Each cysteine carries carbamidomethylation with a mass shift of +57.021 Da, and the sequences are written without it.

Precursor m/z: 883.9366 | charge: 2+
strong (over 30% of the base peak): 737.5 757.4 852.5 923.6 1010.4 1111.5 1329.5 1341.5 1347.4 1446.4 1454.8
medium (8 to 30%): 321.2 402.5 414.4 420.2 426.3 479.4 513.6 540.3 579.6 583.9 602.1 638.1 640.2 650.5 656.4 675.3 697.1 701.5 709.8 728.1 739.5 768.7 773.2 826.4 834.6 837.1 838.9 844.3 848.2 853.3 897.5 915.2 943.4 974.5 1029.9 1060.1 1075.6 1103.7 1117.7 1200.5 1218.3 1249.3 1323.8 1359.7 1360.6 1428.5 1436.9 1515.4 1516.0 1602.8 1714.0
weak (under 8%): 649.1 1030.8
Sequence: AAAVITETSADSTEVSSK - 0.99
Calculated mass: 1765.8582 Da
Intensity explained: 64%
Bond coverage: 10 of 17
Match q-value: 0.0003
Organism: Bacillus subtilis
Measured neutral mass: 1765.859 Da
Stretches of unproven order: A1-V4, T6-E7, T13-E14, S16-K18
Fragment ions:
y3+: 321.2
y4+: 420.2
b5+: 426.3
y6+: 650.5
b7+: 656.4
y14++: 728.1
y7+: 737.5
b8-H2O+: 739.5
b8+: 757.4
b9-H2O+: 826.4
b9+: 844.3
y8+: 852.5
y8+ iso1: 853.3
b10-H2O+: 897.5
y9+: 923.6
y10+: 1010.4
y11+: 1111.5
b13-H2O+: 1200.5
b14-H2O+: 1329.5
y13+: 1341.5
b14+: 1347.4
b15-H2O+: 1428.5
b15+: 1446.4
y14+: 1454.8
b17-H2O+: 1602.8

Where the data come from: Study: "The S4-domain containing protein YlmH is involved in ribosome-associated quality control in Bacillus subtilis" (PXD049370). Sample: Bacillus subtilis subsp. subtilis str. 168. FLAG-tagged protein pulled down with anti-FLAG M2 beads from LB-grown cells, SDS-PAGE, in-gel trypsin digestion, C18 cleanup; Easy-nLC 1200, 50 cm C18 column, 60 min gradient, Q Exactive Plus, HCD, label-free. Sample details: strain: 168; material: cells; medium: LB; extract: anti-FLAG affinity pull-down, in-gel tryptic digest. Proteins were proteolysed with trypsin. Source instrument: Q Exactive Plus. Fragment masses are of low resolution, good to about 0.5 m/z.